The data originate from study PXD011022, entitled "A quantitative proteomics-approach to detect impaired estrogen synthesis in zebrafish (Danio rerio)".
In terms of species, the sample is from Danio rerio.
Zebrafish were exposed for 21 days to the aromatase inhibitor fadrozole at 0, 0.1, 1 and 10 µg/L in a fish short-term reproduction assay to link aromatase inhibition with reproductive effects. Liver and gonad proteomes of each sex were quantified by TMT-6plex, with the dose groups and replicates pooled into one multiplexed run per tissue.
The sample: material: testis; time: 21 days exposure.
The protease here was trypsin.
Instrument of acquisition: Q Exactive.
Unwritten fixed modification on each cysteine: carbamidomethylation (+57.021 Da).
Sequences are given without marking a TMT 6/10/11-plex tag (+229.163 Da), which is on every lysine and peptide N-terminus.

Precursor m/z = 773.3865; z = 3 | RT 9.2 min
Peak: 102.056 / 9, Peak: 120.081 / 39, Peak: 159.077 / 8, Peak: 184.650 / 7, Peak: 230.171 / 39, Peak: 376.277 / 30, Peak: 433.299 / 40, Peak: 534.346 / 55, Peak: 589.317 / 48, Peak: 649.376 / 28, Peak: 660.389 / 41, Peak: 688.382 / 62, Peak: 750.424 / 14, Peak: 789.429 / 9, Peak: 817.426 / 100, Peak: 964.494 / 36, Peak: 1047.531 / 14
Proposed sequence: SQSGVEFTTGGSSNTDTGK
Probability: 99%
Calculated monoisotopic mass: 2317.1439 Da
Protein: Non-selective voltage-gated ion channel VDAC3 (vdac3, B0R197)
Organism: Danio rerio
Precursor neutral mass: 2317.138 Da
Order not shown by the fragments: S1-G4, T8-N14
Marked peaks: 376.277 y1; 433.299 y2; 534.346 y3; 649.376 y4; 750.424 y5; 589.317 b4; 688.382 b5; 817.426 b6; 964.494 b7; 1047.531 b8-18; 660.389 a5; 789.429 a6; 159.077 int. TG; 102.056 imm E; 120.081 imm F; 230.171 cleaved tag